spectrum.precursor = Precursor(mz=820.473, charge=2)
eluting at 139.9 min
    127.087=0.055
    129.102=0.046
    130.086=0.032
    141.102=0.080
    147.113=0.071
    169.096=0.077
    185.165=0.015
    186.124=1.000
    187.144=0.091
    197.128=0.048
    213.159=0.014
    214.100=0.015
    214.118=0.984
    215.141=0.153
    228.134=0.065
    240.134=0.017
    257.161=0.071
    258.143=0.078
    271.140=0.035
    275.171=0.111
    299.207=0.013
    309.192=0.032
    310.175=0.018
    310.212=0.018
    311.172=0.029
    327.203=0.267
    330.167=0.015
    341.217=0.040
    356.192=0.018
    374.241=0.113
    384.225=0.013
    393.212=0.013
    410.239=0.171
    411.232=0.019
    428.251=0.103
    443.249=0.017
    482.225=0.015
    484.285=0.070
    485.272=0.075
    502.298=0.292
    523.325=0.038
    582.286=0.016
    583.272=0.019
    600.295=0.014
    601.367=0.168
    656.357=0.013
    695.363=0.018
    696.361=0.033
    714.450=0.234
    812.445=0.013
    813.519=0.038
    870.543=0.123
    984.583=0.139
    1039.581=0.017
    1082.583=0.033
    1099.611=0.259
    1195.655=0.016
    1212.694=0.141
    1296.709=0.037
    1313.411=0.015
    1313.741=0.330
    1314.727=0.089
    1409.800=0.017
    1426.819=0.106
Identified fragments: 129.102: y(1)-H2O, 130.086: y(1)-NH3, 147.113: y(1), 185.165: int VI-CO, 186.124: a(2), 187.144: int IT-CO, 197.128: int IT-H2O, 213.159: int VI, 214.118: b(2), 215.141: int IT, 228.134: int VQ, 257.161: y(2)-H2O, 258.143: y(2)-NH3, 271.140: int NGV, 275.171: y(2), 299.207: a(3), 309.192: b(3)-H2O, 310.175: b(3)-NH3, 327.203: b(3), 330.167: int TLD, 341.217: int LVQ, 356.192: int QVQ, 374.241: y(3), 384.225: int NGVL, 410.239: b(4)-H2O, 428.251: b(4), 443.249: int ITLD, 484.285: y(9)-NH3++, 485.272: y(4)-NH3, 502.298: y(4), 523.325: b(5)-H2O, 601.367: y(5), 656.357: b(6), 714.450: y(6), 813.519: y(7), 870.543: y(8), 984.583: y(9), 1039.581: b(10), 1082.583: y(10)-NH3, 1099.611: y(10), 1212.694: y(11), 1296.709: y(12)-NH3, 1313.741: y(12), 1409.800: y(13)-NH3, 1426.819: y(13)
Ranked matches: {"NVITLDNGVLVQVQK": "99%"}
Mods: none
Share of listed intensity explained: 91%
Source protein: Fatty acid binding protein 4 (LOC100223994, H0ZN48)
Location: 83-97

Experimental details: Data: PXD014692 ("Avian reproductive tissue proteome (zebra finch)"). The material is from Taeniopygia guttata. Experimental condition: run type: fraction series; extract: RIPA buffer protein extract, SDS-PAGE in-gel tryptic digest. The sample was digested using trypsin. Acquisition: HCD on Q Exactive.